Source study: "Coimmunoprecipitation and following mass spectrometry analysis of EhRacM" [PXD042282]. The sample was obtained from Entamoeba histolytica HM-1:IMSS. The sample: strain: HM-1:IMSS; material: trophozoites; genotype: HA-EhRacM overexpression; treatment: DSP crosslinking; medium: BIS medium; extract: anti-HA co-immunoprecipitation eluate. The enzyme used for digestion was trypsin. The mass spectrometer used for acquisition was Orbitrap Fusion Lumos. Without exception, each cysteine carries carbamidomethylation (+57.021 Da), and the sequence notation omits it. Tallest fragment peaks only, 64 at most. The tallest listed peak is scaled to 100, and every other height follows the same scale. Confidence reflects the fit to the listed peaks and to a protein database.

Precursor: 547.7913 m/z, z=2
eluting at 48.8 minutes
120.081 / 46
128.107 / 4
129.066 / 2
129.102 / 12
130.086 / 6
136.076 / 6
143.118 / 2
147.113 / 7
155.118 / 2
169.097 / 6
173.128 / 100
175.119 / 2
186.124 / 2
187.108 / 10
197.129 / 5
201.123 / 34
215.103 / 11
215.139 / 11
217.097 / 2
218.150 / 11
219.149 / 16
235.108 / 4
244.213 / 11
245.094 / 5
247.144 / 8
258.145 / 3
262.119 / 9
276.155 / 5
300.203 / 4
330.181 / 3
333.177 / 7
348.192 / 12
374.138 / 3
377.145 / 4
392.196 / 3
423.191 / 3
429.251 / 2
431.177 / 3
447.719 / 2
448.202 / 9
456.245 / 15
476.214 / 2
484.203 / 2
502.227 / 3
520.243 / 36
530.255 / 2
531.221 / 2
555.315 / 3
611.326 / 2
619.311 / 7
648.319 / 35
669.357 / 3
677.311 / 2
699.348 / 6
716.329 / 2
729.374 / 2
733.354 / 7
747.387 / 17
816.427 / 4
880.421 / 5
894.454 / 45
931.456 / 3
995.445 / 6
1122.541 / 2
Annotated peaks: 147.113: y1 +K | 218.150: y2 +A | 333.177: y3 +D | 448.202: y4 +D | 648.319: y6 +TV | 747.387: y7 +V | 894.454: y8 +F | 201.123: b2 +TV | 348.192: b3 +F | 129.102: y1-18 | 130.086: y1-17 | 431.177: y4-17 | 729.374: y7-18 | 330.181: b3-18 | 429.251: b4-18 | 173.128: a2 | 219.149: int VF-28 | 247.144: int VF | 120.081: imm F
Match: TVFVTVDDAK
Confidence: near certain
Calculated monoisotopic mass: 1093.5655 Da
Precursor error: +2.3 ppm
Intensity explained: 62%
Protein match: 40S ribosomal protein S7 (EHI_140540, B1N3K9)
Protein's organism: Entamoeba histolytica
Measured neutral mass: 1093.568 Da
Stretches of unproven order: T1-V2, T5-V6
Looks chimeric with: VDFNVPM[Oxidation]EK/2 at m/z 547.76, with 215.103: b2 | 276.155: y2 | 423.191: y3 | 476.214: b4 | 520.243: y4 | 619.311: y5 | 733.354: y6 | 880.421: y7 | 995.445: y8